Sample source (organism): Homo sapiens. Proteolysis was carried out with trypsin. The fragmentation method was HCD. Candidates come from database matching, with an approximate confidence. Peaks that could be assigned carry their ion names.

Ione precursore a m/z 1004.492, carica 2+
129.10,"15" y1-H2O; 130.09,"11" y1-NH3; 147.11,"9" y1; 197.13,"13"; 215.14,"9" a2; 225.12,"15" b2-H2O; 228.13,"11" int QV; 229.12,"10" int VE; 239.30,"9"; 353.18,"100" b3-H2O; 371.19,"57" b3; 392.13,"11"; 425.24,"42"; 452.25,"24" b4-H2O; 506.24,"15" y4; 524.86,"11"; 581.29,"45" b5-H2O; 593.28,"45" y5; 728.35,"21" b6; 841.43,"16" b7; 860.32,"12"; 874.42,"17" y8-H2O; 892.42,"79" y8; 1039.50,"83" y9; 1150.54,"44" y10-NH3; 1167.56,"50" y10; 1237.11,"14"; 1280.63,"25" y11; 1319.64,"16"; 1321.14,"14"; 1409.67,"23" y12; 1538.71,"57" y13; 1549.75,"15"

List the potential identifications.
ELQVEEIQFGELSEETK
Probability: 0.99

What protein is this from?
Ankyrin repeat, SAM and basic leucine zipper domain-containing protein 1 (ASZ1, Q8WWH4), residues 332 to 348.

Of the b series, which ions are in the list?
b3, b6 and b7.